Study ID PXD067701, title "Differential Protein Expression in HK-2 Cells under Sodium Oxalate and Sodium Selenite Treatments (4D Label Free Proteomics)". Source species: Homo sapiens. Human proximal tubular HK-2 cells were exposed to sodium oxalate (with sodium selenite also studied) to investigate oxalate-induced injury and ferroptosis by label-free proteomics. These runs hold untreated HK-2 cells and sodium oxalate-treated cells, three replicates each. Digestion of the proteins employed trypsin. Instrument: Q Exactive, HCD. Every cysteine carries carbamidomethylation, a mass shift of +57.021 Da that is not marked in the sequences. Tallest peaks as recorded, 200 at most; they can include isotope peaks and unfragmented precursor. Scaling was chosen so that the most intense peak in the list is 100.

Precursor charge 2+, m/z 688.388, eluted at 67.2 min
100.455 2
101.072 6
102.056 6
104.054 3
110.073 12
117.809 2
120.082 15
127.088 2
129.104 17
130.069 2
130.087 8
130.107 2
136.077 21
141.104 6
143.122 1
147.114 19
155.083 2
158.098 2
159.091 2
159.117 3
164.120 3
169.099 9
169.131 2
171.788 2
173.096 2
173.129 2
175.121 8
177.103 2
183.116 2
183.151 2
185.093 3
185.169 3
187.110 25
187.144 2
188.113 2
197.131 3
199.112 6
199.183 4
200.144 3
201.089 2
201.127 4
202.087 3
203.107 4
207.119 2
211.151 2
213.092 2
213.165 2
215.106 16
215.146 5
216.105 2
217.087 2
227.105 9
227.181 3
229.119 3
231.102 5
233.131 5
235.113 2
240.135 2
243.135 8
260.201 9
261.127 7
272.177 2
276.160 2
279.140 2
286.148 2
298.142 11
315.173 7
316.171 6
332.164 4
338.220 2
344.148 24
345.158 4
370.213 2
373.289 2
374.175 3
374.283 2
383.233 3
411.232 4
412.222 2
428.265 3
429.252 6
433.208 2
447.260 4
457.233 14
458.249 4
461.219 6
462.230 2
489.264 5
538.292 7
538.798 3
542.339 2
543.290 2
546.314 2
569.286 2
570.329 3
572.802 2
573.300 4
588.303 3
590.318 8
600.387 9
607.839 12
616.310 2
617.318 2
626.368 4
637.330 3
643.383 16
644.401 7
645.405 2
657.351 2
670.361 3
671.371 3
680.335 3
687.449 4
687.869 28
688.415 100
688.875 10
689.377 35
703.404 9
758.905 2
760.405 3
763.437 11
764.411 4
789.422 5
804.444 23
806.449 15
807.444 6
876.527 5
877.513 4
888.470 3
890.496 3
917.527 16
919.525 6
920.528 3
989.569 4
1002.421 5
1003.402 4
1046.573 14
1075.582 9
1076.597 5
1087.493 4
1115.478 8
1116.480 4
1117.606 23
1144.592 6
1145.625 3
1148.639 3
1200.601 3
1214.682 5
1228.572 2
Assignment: DVELLYPVK[+43.0058]EK (fairly high, 90%)
Mods: carbamylation on K9
Backbone bonds with an ion: 8 of 10
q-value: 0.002
Source protein: Epoxide hydrolase 1 (EPHX1, P07099)
Position in protein: 278-288
Species: Homo sapiens
Explained peaks: 187.110 -> a2, 344.148 -> b3, 136.077 -> imm Y, 147.114 -> y1, 129.104 -> y1-H2O, 215.106 -> b2, 643.383 -> y5, 806.449 -> y6, 457.233 -> b4, 130.087 -> y1-NH3, 919.525 -> y7, 429.252 -> y3-H2O, 102.056 -> imm E, 789.422 -> y6-NH3, 447.260 -> y3, 920.528 -> y7 M+1, 276.160 -> y2, 188.113 -> a2 M+1, 130.107 -> y1-H2O M+1